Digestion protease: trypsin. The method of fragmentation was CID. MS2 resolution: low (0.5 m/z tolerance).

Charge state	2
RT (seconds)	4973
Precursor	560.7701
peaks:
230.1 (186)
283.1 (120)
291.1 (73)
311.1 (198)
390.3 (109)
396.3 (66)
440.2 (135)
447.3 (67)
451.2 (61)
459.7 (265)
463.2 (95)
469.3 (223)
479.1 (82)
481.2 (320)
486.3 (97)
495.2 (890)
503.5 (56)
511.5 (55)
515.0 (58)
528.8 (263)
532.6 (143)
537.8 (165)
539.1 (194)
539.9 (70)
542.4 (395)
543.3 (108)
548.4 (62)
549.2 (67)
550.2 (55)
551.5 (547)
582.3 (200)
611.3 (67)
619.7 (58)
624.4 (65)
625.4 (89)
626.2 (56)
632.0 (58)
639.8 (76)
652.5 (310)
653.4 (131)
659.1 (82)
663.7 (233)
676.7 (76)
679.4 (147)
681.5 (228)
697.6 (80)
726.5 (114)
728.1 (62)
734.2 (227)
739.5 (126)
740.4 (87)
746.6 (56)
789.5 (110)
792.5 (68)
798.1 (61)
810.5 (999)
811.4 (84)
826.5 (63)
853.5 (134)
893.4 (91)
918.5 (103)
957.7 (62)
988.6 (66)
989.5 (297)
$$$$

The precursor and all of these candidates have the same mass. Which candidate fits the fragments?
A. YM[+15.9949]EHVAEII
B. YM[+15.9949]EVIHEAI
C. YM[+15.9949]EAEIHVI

Option B, YM[+15.9949]EVIHEAI. b and y ion matches: 9 for A, 15 for B and 11 for C.

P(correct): 0.99
Fragment annotation:
* 283.1 = a2
* 311.1 = b2
* 440.2 = b3
* 451.2 = y4-H2O
* 459.7 = b7²⁺
* 469.3 = y4
* 495.2 = b8²⁺
* 539.1 = b4
* 551.5 = p-H2O²⁺
* 582.3 = y5
* 624.4 = a5
* 652.5 = b5
* 653.4 = b5 iso1
* 681.5 = y6
* 789.5 = b6
* 792.5 = y7-H2O
* 810.5 = y7
* 811.4 = y7 iso1
* 918.5 = b7
* 957.7 = y8
* 989.5 = b8